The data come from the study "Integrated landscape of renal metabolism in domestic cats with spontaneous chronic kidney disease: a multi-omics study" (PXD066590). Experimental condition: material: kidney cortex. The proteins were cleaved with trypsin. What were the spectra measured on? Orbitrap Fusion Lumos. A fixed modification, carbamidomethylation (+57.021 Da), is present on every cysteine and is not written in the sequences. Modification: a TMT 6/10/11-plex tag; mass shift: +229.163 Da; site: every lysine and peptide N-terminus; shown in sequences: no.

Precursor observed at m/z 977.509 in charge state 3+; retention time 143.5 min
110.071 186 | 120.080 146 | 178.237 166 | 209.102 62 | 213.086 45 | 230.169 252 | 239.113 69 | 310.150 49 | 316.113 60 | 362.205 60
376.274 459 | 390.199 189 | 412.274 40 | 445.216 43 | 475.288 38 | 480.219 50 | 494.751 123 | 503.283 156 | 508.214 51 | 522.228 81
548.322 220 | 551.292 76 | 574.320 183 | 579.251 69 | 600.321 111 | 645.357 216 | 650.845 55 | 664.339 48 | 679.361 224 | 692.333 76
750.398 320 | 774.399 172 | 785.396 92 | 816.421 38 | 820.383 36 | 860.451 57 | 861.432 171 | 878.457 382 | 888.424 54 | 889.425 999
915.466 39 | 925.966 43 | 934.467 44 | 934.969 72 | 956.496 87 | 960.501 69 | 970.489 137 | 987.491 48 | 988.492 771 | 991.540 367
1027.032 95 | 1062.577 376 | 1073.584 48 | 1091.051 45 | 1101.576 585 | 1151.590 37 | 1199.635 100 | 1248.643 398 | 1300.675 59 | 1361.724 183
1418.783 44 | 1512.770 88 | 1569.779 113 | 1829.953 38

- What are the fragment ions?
  110.071 imm(H)
120.080 imm(F)
209.102 HA internal
213.086 PD internal
230.169 intact tag
239.113 TH internal
310.150 THA internal
316.113 AED internal
362.205 a(1)
376.274 y(1)
390.199 b(1)
475.288 a(2)
503.283 b(2)
522.228 PDTHA internal
548.322 y(3)
574.320 b(3)
600.321 y(9) 2+
645.357 b(4)
650.845 y(10) 2+
679.361 y(4)
750.398 y(5)
774.399 b(5)
785.396 y(13) 2+
860.451 y(6)-H2O
861.432 y(6)-NH3
878.457 y(6)
889.425 b(6)
915.466 y(15) 2+
925.966 b(15)-H2O 2+
934.969 b(15) 2+
960.501 a(7)
970.489 b(16) 2+
988.492 b(7)
991.540 y(7)
1027.032 b(17) 2+
1062.577 y(8)
1073.584 a(8)
1091.051 b(18) 2+
1101.576 b(8)
1199.635 y(9)
1248.643 b(9)
1300.675 y(10)
1361.724 b(10)
1512.770 y(12)
1569.779 y(13)

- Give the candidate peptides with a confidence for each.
  CLAAEDVIFIGPDTHAIQAMGDK, very strong, 99%

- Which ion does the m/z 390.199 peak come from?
  It is b(1) at m/z 390.199: the first residue (C), charge 1+.